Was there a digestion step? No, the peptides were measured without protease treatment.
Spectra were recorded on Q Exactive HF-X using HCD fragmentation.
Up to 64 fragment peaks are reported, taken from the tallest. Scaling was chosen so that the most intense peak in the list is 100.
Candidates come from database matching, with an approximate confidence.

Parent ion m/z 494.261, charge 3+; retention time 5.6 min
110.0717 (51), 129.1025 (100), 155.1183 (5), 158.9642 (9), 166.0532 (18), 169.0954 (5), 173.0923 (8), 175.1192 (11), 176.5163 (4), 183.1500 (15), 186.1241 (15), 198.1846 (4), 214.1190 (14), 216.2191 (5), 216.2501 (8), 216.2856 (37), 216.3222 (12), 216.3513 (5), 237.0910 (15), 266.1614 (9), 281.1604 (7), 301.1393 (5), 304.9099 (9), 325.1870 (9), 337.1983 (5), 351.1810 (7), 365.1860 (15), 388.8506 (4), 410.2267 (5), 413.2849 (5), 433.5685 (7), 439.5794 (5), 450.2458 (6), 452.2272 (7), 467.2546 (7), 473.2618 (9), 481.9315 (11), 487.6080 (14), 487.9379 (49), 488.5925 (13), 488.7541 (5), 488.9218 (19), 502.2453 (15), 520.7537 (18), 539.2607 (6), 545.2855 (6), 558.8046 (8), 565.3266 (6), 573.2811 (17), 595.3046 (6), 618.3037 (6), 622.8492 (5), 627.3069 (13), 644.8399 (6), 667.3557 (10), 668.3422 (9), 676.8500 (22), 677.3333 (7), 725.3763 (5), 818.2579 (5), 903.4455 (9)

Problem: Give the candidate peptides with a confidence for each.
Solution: KVNVHSDKAHKAM[Oxidation] (high)

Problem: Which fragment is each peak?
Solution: 110.0717 imm H, 166.0532 y1, 173.0923 y2-CH4SO, 237.0910 y2, 281.1604 b5-NH3^2+, 325.1870 b3-NH3, 337.1983 internal KAH, 351.1810 internal NVH, 365.1860 y3, 450.2458 internal VNVH, 452.2272 y8^2+, 488.5925 precursor-NH3^3+, 488.7541 y9-CH4SO^2+, 502.2453 y4, 520.7537 y9^2+, 558.8046 b10^2+, 573.2811 y5, 618.3037 y11-H2O^2+, 622.8492 b11^2+, 627.3069 y11^2+, 644.8399 y12-CH4SO^2+, 676.8500 y12^2+, 903.4455 y8

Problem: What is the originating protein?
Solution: Uncharacterized protein (HERILL_LOCUS7955, A0A7R8UQI8), residues 518 to 530.